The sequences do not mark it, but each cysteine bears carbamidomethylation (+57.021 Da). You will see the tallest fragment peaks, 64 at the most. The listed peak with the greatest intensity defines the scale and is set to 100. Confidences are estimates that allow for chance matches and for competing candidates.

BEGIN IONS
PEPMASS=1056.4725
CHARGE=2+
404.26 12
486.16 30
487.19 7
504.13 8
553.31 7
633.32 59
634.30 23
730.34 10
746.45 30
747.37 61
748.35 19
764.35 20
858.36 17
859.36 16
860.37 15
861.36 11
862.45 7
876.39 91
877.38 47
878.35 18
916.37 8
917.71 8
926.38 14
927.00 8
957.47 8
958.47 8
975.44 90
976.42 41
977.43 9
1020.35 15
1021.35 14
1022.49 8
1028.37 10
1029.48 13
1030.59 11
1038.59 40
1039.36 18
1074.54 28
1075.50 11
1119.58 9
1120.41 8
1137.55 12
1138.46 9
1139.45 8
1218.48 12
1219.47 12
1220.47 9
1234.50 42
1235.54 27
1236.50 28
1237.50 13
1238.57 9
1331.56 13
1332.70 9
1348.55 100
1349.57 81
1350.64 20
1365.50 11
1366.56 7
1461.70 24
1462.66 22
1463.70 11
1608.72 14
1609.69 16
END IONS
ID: EMGADFINCVVENGGDLGSK
Confidence: confident
Modifications: only the fixed ones | Elemental formula: C87H138N24O33S2 | Theoretical neutral mass: 2110.9300 Da | Intensity explained: 82% | Backbone bonds with an ion: 11 of 19 | Source protein: Pyruvate kinase (CGI_10003671, K1PJ46) | Position in protein: 120-139 | Order not shown by the fragments: E1-M2, G3-D5, G14-D16, L17-K20
Labelled peaks:
mz,ion
404.26,y4
633.32,y7 +GGD
747.37,y8 +N
876.39,y9 +E
975.44,y10 +V
1074.54,y11 +V
1234.50,y12 +C
1348.55,y13 +N
1461.70,y14 +I
1608.72,y15 +F
926.38,y18^2+ +GAD
504.13,b5
764.35,b7 +FI
878.35,b8 +N
1038.59,b9 +C
1137.55,b10 +V
1236.50,b11 +V
1365.50,b12 +E
730.34,y8-NH3
858.36,y9-H2O
957.47,y10-H2O
958.47,y10-NH3
1331.56,y13-NH3
486.16,b5-H2O
746.45,b7-H2O
1020.35,b9-H2O
1218.48,b11-H2O
487.19,b5-H2O iso1
634.30,y7 iso1
748.35,y8 iso1
877.38,y9 iso1
976.42,y10 iso1
1075.50,y11 iso1
1138.46,b10 iso1
1235.54,y12 iso1
1237.50,b11 iso1
1332.70,y13-NH3 iso1
1349.57,y13 iso1
1366.56,b12 iso1
1462.66,y14 iso1
1609.69,y15 iso1

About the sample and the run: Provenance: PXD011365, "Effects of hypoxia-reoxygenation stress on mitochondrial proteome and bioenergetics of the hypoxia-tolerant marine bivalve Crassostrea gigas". Biological source: Magallana gigas. The digest was prepared with trypsin. Fragment masses are of low resolution, good to about 0.5 m/z.